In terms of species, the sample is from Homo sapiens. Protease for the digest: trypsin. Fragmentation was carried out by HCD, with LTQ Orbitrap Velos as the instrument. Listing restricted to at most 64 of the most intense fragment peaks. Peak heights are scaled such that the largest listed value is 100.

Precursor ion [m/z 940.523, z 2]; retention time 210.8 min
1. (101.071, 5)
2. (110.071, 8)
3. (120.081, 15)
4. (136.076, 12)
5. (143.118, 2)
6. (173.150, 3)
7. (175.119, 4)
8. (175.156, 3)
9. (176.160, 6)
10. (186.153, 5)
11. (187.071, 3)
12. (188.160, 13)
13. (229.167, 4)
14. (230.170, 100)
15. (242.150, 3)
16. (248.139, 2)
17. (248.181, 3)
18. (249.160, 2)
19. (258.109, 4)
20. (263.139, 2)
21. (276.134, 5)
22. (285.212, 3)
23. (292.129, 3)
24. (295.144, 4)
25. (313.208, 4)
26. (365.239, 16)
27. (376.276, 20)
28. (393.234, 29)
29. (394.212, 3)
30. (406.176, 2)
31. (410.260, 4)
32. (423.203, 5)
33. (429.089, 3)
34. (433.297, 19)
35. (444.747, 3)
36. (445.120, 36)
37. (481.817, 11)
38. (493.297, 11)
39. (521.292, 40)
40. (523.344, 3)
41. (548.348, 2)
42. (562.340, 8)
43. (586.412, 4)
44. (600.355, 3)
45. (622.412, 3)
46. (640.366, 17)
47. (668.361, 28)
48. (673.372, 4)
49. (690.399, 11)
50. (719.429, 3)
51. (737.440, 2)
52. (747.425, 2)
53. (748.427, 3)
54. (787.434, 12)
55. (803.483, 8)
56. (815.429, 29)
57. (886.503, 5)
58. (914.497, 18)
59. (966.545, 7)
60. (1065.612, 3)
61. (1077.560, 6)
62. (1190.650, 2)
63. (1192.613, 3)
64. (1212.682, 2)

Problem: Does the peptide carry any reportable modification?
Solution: Yes, record a TMT 6/10/11-plex tag on the N-terminus and a TMT 6/10/11-plex tag on K11.

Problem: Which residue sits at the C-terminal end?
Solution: Lysine (K).

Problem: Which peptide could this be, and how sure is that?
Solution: [TMT6plex]-YQFFVYLQEGK[TMT6plex] [near certain, 99%]

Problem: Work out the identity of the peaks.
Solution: 101.07 imm(Q); 120.08 imm(F); 136.08 imm(Y); 187.07 EG internal; 230.17 tag ion; 242.15 LQ internal; 248.14 QF-CO internal; 258.11 QE internal; 263.14 VY internal; 276.13 QF internal; 295.14 FF internal; 365.24 a(1); 376.28 y(1); 393.23 b(1); 394.21 FFV internal; 423.20 QFF internal; 433.30 y(2); 493.30 a(2); 521.29 b(2); 562.34 y(3); 640.37 a(3); 668.36 b(3); 673.37 y(4)-NH3; 690.40 y(4); 787.43 a(4); 803.48 y(5); 815.43 b(4); 886.50 a(5); 914.50 b(5); 966.55 y(6); 1065.61 y(7); 1077.56 b(6); 1190.65 b(7); 1212.68 y(8)

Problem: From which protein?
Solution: Phosphatidylethanolamine-binding protein 4 (PEBP4, Q96S96), residues 150 to 160.

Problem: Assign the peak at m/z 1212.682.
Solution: m/z 1212.682 is assigned as y(8), that is, the last 8 residues (FVYLQEGK), charge 1+.

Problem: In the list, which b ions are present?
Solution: b1, b2, b3, b4, b5, b6 and b7.